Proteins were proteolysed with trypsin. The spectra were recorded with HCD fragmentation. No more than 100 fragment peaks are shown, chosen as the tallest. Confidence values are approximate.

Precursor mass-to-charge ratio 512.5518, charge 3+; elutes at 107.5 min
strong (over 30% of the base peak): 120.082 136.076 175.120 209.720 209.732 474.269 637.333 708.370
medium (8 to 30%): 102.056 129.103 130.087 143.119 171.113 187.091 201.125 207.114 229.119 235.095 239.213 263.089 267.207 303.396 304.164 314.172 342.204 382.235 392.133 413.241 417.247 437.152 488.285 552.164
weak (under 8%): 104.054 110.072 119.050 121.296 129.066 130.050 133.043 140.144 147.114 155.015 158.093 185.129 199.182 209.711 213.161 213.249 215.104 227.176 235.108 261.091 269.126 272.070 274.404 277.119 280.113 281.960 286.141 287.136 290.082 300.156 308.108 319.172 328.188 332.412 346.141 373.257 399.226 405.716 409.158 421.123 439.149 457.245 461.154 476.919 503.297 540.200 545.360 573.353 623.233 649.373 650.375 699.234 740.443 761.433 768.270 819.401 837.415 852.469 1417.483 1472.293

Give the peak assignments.
* 175.120 = y1 +R
* 304.164 = y2 +E
* 417.247 = y3 +L
* 474.269 = y4 +G
* 637.333 = y5 +Y
* 319.172 = y5^2+
* 708.370 = y6 +A
* 837.415 = y7 +E
* 263.089 = b2 +MM
* 392.133 = b3 +E
* 552.164 = b4 +C(cam)
* 699.234 = b5 +F
* 158.093 = y1-NH3
* 287.136 = y2-NH3
* 457.245 = y4-NH3
* 819.401 = y7-H2O
* 235.095 = a2
* 143.119 = internal-GL-CO
* 171.113 = internal-GL
* 207.114 = internal-AY-CO
* 235.108 = internal-AY
* 261.091 = internal-ME
* 272.070 = internal-EC(cam)-H2O
* 277.119 = internal-FE
* 280.113 = internal-C(cam)F-CO
* 290.082 = internal-EC(cam)
* 300.156 = internal-GLE
* 308.108 = internal-C(cam)F
* 421.123 = internal-MEC(cam)
* 437.152 = internal-EC(cam)F
* 102.056 = E immonium
* 104.054 = M immonium
* 120.082 = F immonium
* 133.043 = C(cam) immonium
* 136.076 = Y immonium

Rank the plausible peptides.
MMEC(cam)FEAYGLER (confidence 99%)

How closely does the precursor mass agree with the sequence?
Compared with the calculated m/z (512.5491), the error amounts to +5.3 ppm.

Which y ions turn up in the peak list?
y1, y2, y3, y4, y5, y6 and y7.

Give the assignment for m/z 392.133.
Ion: b3. m/z: 392.133. Corresponds to the first 3 residues (MME), charge 1+.

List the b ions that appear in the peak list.
b2, b3, b4 and b5.